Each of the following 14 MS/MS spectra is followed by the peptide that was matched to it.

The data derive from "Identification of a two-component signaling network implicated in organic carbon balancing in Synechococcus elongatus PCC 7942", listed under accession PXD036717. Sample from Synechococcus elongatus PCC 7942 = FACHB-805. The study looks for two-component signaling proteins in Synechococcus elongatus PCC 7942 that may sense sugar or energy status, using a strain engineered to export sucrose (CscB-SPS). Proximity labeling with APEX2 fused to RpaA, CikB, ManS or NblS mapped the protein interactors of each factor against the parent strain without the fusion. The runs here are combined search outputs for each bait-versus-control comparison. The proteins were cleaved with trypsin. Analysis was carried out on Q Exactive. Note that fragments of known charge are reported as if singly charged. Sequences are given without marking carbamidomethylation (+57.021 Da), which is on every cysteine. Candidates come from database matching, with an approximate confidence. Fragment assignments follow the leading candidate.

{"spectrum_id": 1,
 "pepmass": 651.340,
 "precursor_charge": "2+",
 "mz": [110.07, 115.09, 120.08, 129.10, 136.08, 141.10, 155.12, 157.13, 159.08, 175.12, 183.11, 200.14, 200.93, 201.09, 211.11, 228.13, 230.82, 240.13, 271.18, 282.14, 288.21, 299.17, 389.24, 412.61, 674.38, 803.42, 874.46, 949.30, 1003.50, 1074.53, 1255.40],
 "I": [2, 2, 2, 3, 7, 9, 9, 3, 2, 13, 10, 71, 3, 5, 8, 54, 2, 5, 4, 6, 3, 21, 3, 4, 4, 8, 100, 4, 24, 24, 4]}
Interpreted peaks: 175.12 y1+; 874.46 y8+; 1003.50 y9+; 228.13 b2+; 299.17 b3+; 211.11 b2-NH3+; 282.14 b3-NH3+; 200.14 a2+; 271.18 a3+; 159.08 int AS; 201.09 int AE
Sequences that fit:
1. NLAEPASETLTR [0.90]
Mods: none
Elemental formula: C54H92N16O21
Bonds covered: 4 of 11

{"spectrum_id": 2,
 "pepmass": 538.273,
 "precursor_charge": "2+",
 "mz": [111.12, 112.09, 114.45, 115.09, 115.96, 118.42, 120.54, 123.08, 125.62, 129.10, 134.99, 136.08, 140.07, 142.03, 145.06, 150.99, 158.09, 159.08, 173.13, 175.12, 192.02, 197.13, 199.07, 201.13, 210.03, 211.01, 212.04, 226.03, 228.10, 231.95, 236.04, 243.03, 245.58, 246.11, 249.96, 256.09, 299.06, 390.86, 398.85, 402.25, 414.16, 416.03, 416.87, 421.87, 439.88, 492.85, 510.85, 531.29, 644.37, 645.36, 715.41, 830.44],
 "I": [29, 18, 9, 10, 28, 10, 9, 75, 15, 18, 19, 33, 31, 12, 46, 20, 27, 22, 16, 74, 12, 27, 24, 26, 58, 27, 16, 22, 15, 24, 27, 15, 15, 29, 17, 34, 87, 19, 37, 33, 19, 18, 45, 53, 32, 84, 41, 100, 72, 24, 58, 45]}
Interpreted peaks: 175.12 y1+; 402.25 y3+; 531.29 y4+; 644.37 y5+; 715.41 y6+; 830.44 y7+; 145.06 b2+; 246.11 b3+; 158.09 y1-NH3+; 228.10 b3-H2O+; 414.16 b5-H2O+; 112.09 Imm-R-NH3
Sequences that fit:
1. SGTDALEQVR [0.99]
Mods: none
Elemental formula: C43H74N14O18
Bonds covered: 7 of 9

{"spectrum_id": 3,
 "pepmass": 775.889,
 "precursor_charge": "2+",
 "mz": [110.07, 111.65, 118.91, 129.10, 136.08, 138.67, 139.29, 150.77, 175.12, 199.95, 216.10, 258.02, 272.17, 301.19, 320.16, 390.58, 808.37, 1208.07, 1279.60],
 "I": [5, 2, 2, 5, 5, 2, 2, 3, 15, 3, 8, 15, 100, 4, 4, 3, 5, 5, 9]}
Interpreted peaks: 175.12 y1+; 272.17 y2+; 216.10 b3+; 1279.60 b12+; 110.07 Imm-H
Sequences that fit:
1. TGGLVDTVFHHDPR [0.90]
Mods: none
Elemental formula: C68H103N21O21
Bonds covered: 3 of 13

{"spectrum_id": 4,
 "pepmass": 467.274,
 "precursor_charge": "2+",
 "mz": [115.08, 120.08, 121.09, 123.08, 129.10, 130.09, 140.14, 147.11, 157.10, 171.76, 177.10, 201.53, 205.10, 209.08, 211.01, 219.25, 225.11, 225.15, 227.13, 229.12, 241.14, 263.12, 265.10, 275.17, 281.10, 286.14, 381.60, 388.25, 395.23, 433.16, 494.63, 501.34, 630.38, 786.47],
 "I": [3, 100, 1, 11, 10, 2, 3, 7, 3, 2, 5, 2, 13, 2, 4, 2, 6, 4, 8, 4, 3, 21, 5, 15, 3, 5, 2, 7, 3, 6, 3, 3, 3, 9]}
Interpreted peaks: 147.11 y1+; 275.17 y3+; 388.25 y4+; 501.34 y5+; 630.38 y6+; 786.47 y8+; 205.10 b2+; 129.10 y1-H2O+; 130.09 y1-NH3+; 177.10 a2+; 157.10 int GV; 229.12 int VE; 286.14 int GVE; 120.08 Imm-F
Sequences that fit:
1. FGVELIGAK [0.99]
Mods: none
Elemental formula: C44H72N10O12
Bonds covered: 7 of 8

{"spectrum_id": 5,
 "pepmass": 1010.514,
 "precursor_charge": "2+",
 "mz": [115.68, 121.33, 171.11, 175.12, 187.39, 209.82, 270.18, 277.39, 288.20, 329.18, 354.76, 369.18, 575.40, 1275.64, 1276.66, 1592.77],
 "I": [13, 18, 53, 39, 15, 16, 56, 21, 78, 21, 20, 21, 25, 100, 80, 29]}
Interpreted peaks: 175.12 y1+; 288.20 y2+; 1275.64 y12+; 1592.77 y15+; 171.11 b2+; 270.18 b3+; 329.18 int INT
Sequences that fit:
1. GLVASTSEPATSINTSTDLR [0.90]
Mods: none
Elemental formula: C83H142N24O34
Bonds covered: 6 of 19

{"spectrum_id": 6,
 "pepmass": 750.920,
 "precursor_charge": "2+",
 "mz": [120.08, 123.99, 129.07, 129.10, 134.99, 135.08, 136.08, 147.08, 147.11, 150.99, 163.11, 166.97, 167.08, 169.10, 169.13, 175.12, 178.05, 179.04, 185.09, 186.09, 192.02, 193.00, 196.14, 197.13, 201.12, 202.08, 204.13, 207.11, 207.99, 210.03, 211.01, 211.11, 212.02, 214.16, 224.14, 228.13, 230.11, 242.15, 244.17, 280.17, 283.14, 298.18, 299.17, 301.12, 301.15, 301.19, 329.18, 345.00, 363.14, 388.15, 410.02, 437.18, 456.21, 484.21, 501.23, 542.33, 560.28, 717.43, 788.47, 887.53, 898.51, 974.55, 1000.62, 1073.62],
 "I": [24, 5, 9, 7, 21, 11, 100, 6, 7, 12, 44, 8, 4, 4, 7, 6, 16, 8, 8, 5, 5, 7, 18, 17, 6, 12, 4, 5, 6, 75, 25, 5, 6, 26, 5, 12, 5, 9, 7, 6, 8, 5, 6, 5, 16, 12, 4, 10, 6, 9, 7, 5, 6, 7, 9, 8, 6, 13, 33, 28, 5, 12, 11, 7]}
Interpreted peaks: 175.12 y1+; 717.43 y7+; 788.47 y8+; 887.53 y9+; 1000.62 y10+; 201.12 b2+; 501.23 b5+; 484.21 b5-NH3+
Sequences that fit:
1. ISDNALVAAAVLSTR [0.90]
Mods: none
Elemental formula: C64H113N19O22
Bonds covered: 6 of 14

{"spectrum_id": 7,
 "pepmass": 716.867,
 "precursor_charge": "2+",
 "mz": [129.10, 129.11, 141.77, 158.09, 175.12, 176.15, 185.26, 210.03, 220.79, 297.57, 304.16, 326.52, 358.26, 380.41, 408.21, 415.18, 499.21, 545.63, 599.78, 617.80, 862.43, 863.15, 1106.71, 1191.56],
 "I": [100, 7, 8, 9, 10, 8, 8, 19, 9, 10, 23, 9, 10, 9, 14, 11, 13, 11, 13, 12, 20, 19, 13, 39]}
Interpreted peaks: 175.12 y1+; 304.16 y2+; 862.43 y7+; 1191.56 y10+; 158.09 y1-NH3+
Sequences that fit:
1. KIEAELQTSEER [0.90]
Mods: none
Elemental formula: C59H101N17O24
Bonds covered: 4 of 11

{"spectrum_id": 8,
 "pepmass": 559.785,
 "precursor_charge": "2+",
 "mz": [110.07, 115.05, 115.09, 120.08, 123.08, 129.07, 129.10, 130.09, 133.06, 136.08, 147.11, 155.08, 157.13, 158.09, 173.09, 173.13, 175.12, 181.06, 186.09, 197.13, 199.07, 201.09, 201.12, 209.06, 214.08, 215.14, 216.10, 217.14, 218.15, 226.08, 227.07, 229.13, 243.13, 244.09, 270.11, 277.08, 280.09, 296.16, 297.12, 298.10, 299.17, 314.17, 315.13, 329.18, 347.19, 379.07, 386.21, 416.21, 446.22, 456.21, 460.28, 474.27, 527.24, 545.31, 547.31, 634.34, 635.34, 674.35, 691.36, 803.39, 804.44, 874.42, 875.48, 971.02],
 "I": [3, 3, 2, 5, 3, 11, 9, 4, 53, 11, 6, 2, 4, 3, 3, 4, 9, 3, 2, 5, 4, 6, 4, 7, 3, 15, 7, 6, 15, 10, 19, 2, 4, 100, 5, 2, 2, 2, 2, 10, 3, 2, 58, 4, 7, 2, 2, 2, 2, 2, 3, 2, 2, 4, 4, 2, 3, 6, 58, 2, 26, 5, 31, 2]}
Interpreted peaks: 147.11 y1+; 218.15 y2+; 347.19 y3+; 460.28 y4+; 547.31 y5+; 634.34 y6+; 691.36 y7+; 804.44 y8+; 875.48 y9+; 244.09 b2+; 315.13 b3+; 129.10 y1-H2O+; 130.09 y1-NH3+; 201.12 y2-NH3+; 329.18 y3-H2O+; 226.08 b2-H2O+; 227.07 b2-NH3+; 297.12 b3-H2O+; 298.10 b3-NH3+; 216.10 a2+; 173.09 int EA-CO; 201.09 int EA; 215.14 int LE-CO; 243.13 int LE; 296.16 int LEA-H2O; 314.17 int LEA
Sequences that fit:
1. DQAIGSSLEAK [0.90]
Mods: none
Elemental formula: C46H79N13O19
Bonds covered: 9 of 10

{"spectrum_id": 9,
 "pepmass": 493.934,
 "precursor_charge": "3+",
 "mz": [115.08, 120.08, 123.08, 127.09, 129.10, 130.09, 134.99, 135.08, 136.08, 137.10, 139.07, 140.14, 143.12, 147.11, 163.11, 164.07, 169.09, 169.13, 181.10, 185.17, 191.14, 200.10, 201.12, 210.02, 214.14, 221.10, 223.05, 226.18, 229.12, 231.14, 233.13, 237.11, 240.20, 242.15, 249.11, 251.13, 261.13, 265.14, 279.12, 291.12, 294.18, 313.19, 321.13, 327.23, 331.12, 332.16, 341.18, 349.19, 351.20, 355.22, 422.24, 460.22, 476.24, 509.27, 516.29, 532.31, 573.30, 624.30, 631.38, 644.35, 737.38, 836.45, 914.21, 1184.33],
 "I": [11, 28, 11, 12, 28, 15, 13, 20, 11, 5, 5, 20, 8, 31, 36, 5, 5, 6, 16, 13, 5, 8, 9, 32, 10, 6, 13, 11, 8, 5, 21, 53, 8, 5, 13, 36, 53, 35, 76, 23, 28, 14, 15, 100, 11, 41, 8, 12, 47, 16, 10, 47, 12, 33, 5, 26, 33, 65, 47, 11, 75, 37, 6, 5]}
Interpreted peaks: 147.11 y1+; 294.18 y2+; 351.20 y3+; 422.24 y4+; 509.27 y5+; 624.30 y6+; 737.38 y7+; 836.45 y8+; 261.13 b2+; 332.16 b3+; 460.22 b4+; 573.30 b5+; 644.35 b6+; 129.10 y1-H2O+; 130.09 y1-NH3+; 233.13 a2+; 200.10 int AQ; 201.12 int LD-CO; 229.12 int LD; 242.15 int QL; 313.19 int LAQ; 331.12 int DSAG; 120.08 Imm-F
Sequences that fit:
1. M(ox)LAQLAVLDSAGFK [0.99]
Mods: oxidation on M1
Elemental formula: C66H110N16O20S
Bonds covered: 12 of 13

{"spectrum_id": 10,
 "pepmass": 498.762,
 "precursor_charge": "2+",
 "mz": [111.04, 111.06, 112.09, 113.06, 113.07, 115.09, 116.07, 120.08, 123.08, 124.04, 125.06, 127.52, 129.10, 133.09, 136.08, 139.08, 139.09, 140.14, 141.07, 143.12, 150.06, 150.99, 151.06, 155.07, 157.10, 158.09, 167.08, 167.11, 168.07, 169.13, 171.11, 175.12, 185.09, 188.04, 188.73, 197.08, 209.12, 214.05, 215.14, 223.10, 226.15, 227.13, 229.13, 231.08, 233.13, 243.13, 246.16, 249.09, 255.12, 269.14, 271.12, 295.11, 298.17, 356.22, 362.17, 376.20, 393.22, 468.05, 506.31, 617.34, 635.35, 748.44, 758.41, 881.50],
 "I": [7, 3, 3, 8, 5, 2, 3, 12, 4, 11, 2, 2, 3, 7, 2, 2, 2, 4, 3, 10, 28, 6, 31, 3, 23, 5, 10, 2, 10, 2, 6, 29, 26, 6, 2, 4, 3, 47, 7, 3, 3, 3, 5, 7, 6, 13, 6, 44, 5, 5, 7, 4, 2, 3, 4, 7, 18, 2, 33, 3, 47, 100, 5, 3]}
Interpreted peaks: 175.12 y1+; 246.16 y2+; 393.22 y3+; 506.31 y4+; 635.35 y5+; 748.44 y6+; 249.09 b2+; 362.17 b3+; 158.09 y1-NH3+; 229.13 y2-NH3+; 376.20 y3-NH3+; 617.34 y5-H2O+; 185.09 b2-CH4SO+; 231.08 b2-H2O+; 298.17 b3-CH4SO+; 758.41 b7-CH4SO+; 215.14 int LE-CO; 243.13 int LE; 356.22 int LEI; 112.09 Imm-R-NH3; 120.08 Imm-F
Sequences that fit:
1. TM(ox)LEIFAR [0.99]
Mods: oxidation on M2
Elemental formula: C44H73N11O13S
Bonds covered: 6 of 7

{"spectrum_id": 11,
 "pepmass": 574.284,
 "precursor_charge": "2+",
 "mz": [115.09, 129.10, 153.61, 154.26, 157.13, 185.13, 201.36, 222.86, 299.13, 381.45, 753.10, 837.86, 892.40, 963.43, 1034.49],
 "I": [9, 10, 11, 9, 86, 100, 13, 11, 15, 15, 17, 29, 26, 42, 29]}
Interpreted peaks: 892.40 y8+; 963.43 y9+; 1034.49 y10+; 185.13 b2+; 129.10 y1-H2O+; 157.13 a2+
Sequences that fit:
1. LAADSQSQAEK [0.90]
Mods: none
Elemental formula: C46H78N14O20
Bonds covered: 3 of 10

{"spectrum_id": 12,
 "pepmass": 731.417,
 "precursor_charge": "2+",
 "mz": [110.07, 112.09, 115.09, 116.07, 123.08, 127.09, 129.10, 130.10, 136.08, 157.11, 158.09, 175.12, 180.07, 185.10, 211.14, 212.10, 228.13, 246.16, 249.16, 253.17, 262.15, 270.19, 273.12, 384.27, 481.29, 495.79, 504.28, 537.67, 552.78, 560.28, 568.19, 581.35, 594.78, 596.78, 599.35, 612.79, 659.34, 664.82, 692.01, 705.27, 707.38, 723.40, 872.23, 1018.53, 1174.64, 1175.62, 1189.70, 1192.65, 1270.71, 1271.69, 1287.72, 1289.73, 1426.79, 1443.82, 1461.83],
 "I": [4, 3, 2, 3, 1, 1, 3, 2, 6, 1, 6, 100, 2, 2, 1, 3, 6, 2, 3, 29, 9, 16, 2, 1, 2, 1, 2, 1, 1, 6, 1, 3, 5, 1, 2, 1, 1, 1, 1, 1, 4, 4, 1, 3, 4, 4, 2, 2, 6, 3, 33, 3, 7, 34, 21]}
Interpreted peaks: 175.12 y1+; 599.35 y5+; 1192.65 y10+; 270.19 b2+; 481.29 b4+; 707.38 b6+; 1287.72 b11+; 157.11 y1-H2O+; 158.09 y1-NH3+; 273.12 y2-NH3+; 581.35 y5-H2O+; 1174.64 y10-H2O+; 1175.62 y10-NH3+; 253.17 b2-NH3+; 1461.83 precursor+; 212.10 int PN; 112.09 Imm-R-NH3
Sequences that fit:
1. LRPNPERPVIDR [0.90]
Mods: none
Elemental formula: C63H108N22O18
Bonds covered: 5 of 11

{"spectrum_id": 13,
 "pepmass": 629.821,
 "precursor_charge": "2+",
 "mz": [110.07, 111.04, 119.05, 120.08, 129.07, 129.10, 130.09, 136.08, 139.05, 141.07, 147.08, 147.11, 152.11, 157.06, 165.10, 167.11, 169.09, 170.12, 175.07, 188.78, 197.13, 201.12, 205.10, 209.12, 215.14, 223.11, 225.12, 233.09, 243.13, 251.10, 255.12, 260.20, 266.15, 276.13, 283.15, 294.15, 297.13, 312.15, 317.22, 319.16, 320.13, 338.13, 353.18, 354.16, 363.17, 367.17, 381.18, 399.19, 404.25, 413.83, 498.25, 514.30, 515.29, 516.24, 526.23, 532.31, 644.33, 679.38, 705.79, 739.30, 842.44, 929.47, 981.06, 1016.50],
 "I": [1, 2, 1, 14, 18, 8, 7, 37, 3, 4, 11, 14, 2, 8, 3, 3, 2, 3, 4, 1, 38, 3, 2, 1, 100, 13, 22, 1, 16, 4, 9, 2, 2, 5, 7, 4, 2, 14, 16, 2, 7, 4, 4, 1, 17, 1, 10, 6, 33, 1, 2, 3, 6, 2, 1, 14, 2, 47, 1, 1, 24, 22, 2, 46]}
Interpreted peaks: 147.11 y1+; 260.20 y2+; 317.22 y3+; 404.25 y4+; 532.31 y5+; 679.38 y6+; 842.44 y7+; 929.47 y8+; 1016.50 y9+; 243.13 b2+; 129.10 y1-H2O+; 130.09 y1-NH3+; 514.30 y5-H2O+; 515.29 y5-NH3+; 225.12 b2-H2O+; 312.15 b3-H2O+; 399.19 b4-H2O+; 215.14 a2+; 147.08 int SS-CO; 157.06 int SS-H2O; 175.07 int SS; 201.12 int LS; 223.11 int SY-CO; 233.09 int SY-H2O; 251.10 int SY; 276.13 int FQ; 320.13 int SSY-H2O; 338.13 int SSY; 363.17 int FQS; 526.23 int SYFQ; 120.08 Imm-F; 136.08 Imm-Y
Sequences that fit:
1. ELSSYFQSGLK [0.99]
Mods: none
Elemental formula: C57H87N13O19
Bonds covered: 9 of 10

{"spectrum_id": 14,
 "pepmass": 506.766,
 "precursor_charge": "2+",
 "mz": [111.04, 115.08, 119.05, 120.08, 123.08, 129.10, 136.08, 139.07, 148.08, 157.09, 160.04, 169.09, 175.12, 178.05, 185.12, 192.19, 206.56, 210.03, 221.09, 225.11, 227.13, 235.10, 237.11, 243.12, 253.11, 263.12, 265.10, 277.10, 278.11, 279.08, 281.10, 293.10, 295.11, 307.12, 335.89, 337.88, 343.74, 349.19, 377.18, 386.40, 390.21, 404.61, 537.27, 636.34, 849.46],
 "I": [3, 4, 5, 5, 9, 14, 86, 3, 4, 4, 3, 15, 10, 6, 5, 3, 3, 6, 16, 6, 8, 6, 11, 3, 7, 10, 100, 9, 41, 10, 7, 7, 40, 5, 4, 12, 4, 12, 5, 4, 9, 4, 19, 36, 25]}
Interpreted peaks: 175.12 y1+; 390.21 y3+; 537.27 y4+; 636.34 y5+; 849.46 y8+; 221.09 b2+; 278.11 b3+; 377.18 b4+; 349.19 a4+; 120.08 Imm-F; 136.08 Imm-Y
Sequences that fit:
1. YGGVVFSQR [0.99]
Mods: none
Elemental formula: C46H69N13O13
Bonds covered: 7 of 8